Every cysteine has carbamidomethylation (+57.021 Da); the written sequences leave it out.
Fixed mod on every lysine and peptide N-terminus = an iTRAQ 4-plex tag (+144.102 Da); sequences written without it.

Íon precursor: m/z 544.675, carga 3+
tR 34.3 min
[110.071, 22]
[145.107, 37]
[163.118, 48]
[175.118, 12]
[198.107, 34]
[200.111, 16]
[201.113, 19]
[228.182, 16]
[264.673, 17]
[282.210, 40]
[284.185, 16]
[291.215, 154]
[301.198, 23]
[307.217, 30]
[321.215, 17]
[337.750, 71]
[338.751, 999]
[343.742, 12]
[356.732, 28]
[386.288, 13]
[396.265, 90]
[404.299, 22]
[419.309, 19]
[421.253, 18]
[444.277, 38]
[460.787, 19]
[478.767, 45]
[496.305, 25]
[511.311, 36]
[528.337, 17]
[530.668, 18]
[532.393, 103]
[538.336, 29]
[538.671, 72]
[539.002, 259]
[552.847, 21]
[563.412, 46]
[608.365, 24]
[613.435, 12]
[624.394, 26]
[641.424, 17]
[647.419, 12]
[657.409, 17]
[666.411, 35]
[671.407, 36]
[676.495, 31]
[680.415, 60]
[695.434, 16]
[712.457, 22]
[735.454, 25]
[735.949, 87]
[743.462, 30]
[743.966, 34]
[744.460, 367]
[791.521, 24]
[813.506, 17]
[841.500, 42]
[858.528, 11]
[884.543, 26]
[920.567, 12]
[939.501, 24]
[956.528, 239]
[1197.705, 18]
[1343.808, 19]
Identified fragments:
y(1) +K	291.22
y(2) +K	563.41
y(2)++	282.21
y(3) +L	676.50
y(3)++	338.75
y(4) +D	791.52
y(4)++	396.27
y(5) +E	920.57
y(5)++	460.79
y(6)++ +A	496.31
y(7)++ +L	552.85
y(9)++ +VQ	666.41
b(3) +RVQ	528.34
b(3)++	264.67
b(4) +L	641.42
b(4)++	321.22
b(5) +A	712.46
b(5)++	356.73
b(6) +E	841.50
b(6)++	421.25
b(7) +D	956.53
b(7)++	478.77
b(9)++ +LK	671.41
y(8)-NH3++	608.37
y(9)-H2O++	657.41
b(3)-NH3	511.31
b(4)-NH3	624.39
b(5)-NH3	695.43
b(7)-NH3	939.50
a(4)	613.44
a(6)	813.51
precursor-H2O+++	538.67
precursor-NH3+++	539.00
int(LK)	386.29
tag ion	145.11
Possible identities: {"RVQLAEDLKK": "near certain, 99%"}
Molecular formula: C64[13C]9H130N19[15N]3O19 | Monoisotopic mass: 1631.0096 Da | Protein match: Dynamin-like GTPase OPA1, mitochondrial (OPA1, O60313) | Observed mass: 1631.003 Da

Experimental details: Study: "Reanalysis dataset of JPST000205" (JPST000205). The sample material stems from Homo sapiens. Quantitative proteomics comparing a metastatic clone of the colorectal cancer cell line HCT116 with its non-metastatic parent clone. Samples were iTRAQ 4-plex labelled (metastatic: 116/117. iTRAQ 4-plex labelled peptides from HCT116 clones, SCX fractionation, reversed-phase LC-MS/MS on LTQ Orbitrap Velos with HCD (and CID) fragmentation. The sample: strain: HCT116; material: cells; health: colorectal cancer; itraq mix: metastatic clone (116, 117) vs non-metastatic parent clone (114, 115). The digesting enzyme was trypsin. Mass spectrometer used: LTQ Orbitrap Velos.